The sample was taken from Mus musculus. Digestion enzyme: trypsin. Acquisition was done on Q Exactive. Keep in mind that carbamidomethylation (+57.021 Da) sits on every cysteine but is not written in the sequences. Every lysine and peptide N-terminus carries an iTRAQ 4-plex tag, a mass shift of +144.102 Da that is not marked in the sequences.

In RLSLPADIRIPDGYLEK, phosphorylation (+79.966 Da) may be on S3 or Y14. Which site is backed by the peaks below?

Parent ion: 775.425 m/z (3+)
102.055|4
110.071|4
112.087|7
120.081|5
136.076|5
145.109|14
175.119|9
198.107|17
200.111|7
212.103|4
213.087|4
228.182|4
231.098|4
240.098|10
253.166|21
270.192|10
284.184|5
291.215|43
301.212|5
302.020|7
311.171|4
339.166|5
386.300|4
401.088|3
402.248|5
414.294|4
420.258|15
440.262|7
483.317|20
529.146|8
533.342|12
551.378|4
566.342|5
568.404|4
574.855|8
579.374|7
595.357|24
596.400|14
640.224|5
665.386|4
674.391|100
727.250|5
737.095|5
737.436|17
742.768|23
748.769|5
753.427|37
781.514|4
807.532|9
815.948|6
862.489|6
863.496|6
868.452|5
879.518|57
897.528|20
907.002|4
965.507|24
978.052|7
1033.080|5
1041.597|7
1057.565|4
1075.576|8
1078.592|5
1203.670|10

S3 bears the modification, and the peptide is RLS(ph)LPADIRIPDGYLEK. The evidence from y10²⁺ at 674.391, y5 at 753.427 and y7 at 965.507 fits S3 and not Y14.

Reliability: near certain, 99%
Marked peaks:
102.055,imm. E
112.087,imm. R-NH3
136.076,imm. Y
145.109,cleaved tag
213.087,int PD
270.192,int IR
291.215,y1
301.212,b1
386.300,a2
402.248,y2-H2O
414.294,b2
420.258,y2
440.262,b7-H3PO4²⁺
483.317,b3-H3PO4
533.342,y3
574.855,b9-H3PO4²⁺
596.400,b4-H3PO4
665.386,y10-H2O²⁺
674.391,y10²⁺
737.436,b12-H3PO4²⁺
742.768,parent-H3PO4³⁺
753.427,y5
815.948,y13²⁺
868.452,y6
879.518,b7-H3PO4
907.002,y15-H3PO4²⁺
965.507,y7
1078.592,y8